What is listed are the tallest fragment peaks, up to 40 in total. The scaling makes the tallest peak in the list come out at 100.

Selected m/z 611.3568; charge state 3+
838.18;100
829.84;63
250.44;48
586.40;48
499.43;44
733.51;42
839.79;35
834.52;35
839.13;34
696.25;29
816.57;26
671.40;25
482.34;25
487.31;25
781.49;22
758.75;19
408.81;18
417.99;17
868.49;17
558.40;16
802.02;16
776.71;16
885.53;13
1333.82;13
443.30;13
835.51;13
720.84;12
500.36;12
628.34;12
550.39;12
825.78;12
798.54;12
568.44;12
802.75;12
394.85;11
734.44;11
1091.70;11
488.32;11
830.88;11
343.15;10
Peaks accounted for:
499.43  y4
250.44  y4++
628.34  y5 +E
798.54  y7 +GI
885.53  y8 +S
443.30  y8++
550.39  y10++ +TL
758.75  y14++
487.31  b3 +[+229.1629]-SLG
586.40  b4 +V
733.51  b5 +F
834.52  b6 +T
417.99  b6++
1091.70  b9 +LSG
1333.82  b11 +IE
829.84  b14++ +PAR
482.34  y4-NH3
781.49  y7-NH3
868.49  y8-NH3
568.44  b4-H2O
816.57  b6-H2O
558.40  a4
488.32  b3 isotope
500.36  y4 isotope
734.44  b5 isotope
835.51  b6 isotope
Proposed sequence: [+229.1629]-SLGVFTLSGIEPARR [0.99]
Modified residues: a TMT 6/10/11-plex tag on the N-terminus; Theoretical neutral mass: 1831.0519 Da; Error: -1.8 ppm; Explained intensity: 63%; Cleavages seen: 11 of 14; Protein: Heat shock protein 70 (PCAL00307_LOCUS15665, A0A7S4A1B9); Position in protein: 369-383; Stretches of unproven order: L2-G3, P12-R14

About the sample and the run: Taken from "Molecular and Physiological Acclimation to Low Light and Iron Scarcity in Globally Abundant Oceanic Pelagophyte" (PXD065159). Organism: Pelagomonas calceolata. Recorded for this sample: strain: CCMP1756; material: cells; medium: Aquil synthetic seawater; mixed conditions: iron replete, deplete and resupply at high and low light, day and night, plus pooled reference; fraction: 10. Digest: trypsin. Note that the data were acquired on LTQ Orbitrap Velos with CID fragmentation. Low-resolution MS/MS; allow 0.5 m/z on fragment masses.